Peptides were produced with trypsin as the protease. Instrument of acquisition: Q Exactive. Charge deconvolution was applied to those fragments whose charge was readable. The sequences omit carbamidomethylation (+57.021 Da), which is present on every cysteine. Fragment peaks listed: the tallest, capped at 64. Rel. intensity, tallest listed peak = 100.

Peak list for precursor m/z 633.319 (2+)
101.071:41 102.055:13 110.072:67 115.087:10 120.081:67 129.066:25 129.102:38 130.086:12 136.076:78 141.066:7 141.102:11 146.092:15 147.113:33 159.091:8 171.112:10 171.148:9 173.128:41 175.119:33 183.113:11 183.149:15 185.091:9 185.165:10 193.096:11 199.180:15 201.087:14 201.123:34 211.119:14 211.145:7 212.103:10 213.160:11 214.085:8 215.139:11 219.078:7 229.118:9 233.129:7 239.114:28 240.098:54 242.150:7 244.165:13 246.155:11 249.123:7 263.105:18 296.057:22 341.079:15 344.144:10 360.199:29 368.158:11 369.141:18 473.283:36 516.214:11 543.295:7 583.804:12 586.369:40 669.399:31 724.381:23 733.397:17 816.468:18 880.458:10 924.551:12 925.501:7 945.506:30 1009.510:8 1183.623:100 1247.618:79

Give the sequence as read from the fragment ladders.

The neutral mass of the precursor (m/z 633.319, 2+) is 1264.623 Da.

y series, C-terminal end first, starting from the mass of water plus a proton (19.018):
y1 175.119: +156.101 = R
y2 246.155: +71.036 = A
y3 360.199: +114.044 = N
y4 473.283: +113.084 = L/I
y5 586.369: +113.086 = L/I
y6 733.397: +147.028 = M(+15.99)
y7 880.458: +147.061 = F
y8 1009.510: +129.052 = E
Remaining mass between the last y ion and MH+: 256.12 = maybe Q + Q

These steps get as far as {256.12}EFM[Oxidation]LLNAR, leaving the gaps open. L stands for leucine or isoleucine, which have the same mass.

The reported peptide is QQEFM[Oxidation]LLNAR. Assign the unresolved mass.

QQ weighs 256.117, for the gap of 256.12.
Its calculated mass is 1264.623 Da, and the precursor gives 1264.623.

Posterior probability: 0.99
Peak labels:
101.07  a1
102.06  imm E
120.08  imm F
175.12  y1
239.11  b2-H2O
240.10  b2-NH3
246.16  y2
360.20  y3
368.16  b3-H2O
369.14  b3-NH3
473.28  y4
516.21  b4-NH3
586.37  y5
669.40  y6-CH4SO
733.40  y6
816.47  y7-CH4SO
880.46  y7
1009.51  y8